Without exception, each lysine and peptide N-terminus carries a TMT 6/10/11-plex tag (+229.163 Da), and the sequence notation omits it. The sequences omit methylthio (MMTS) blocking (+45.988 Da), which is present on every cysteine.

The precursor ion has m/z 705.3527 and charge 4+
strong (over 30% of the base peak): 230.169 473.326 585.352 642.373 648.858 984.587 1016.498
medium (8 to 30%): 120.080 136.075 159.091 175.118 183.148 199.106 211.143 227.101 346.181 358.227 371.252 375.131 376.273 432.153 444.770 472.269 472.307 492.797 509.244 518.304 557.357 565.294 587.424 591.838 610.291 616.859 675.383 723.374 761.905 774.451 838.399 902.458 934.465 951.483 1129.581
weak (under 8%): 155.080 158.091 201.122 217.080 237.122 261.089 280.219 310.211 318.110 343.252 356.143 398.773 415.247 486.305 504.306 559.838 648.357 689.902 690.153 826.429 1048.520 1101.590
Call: KPGM[+15.9949]FFNPEESELDLTYGNR
Reliability: 99%
Runners-up: none
PTMs: oxidation on M4 | Molecular formula: C120[13C]8H194N28[15N]2O39S | Matched intensity: 37% | Cleavages seen: 15 of 19 | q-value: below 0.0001 | Precursor neutral mass: 2817.382 Da
Peak labels: 175.118 [y1], 346.181 [y3], 509.244 [y4], 610.291 [y5], 723.374 [y6], 838.399 [y7], 951.483 [y8], 587.424 [b1], 371.252 [b3 2+], 444.770 [b4 2+], 518.304 [b5 2+], 591.838 [b6 2+], 648.858 [b7 2+], 761.905 [b9 2+], 826.429 [b10 2+], 934.465 [b12 2+], 1048.520 [b14 2+], 158.091 [y1-NH3], 356.143 [internal PEE], 120.080 [imm F], 136.075 [imm Y], 230.169 [tag ion]

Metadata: The study's record names Mus musculus and Rattus norvegicus. Peptides were generated by digestion with trypsin. Acquisition was done on Q Exactive HF.